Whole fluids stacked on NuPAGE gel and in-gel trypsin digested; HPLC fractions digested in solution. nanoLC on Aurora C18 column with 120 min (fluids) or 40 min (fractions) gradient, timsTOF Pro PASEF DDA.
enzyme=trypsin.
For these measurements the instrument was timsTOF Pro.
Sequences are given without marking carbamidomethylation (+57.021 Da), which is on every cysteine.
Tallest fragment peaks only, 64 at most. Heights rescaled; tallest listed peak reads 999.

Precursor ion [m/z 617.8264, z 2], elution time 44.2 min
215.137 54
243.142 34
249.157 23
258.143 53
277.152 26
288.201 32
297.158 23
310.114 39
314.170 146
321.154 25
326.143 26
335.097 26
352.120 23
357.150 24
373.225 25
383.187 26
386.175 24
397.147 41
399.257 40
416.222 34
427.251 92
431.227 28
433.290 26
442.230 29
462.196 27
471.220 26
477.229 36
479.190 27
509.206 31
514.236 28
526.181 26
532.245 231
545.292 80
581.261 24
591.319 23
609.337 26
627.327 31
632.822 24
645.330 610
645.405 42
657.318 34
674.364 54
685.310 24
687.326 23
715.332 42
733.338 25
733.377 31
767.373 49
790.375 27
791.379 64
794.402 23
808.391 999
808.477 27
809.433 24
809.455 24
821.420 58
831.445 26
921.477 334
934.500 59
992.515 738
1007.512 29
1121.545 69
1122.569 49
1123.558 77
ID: LEALYLENNR
ID confidence: 0.99
Modifications: none; Theoretical neutral mass: 1233.6354 Da; Matched intensity: 70%; Backbone bonds with an ion: 6 of 9; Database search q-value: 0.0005; Precursor neutral mass: 1233.638 Da
Ions assigned: 215.137 -> a2, 249.157 -> LY-CO internal, 277.152 -> LY internal, 314.170 -> b3, 386.175 -> y3-NH3, 399.257 -> a4, 427.251 -> b4, 471.220 -> LENN internal, 477.229 -> EALY internal, 514.236 -> y4-H2O, 532.245 -> y4, 627.327 -> y5-H2O, 645.330 -> y5, 790.375 -> y6-H2O, 791.379 -> y6-NH3, 808.391 -> y6, 921.477 -> y7, 992.515 -> y8, 1121.545 -> y9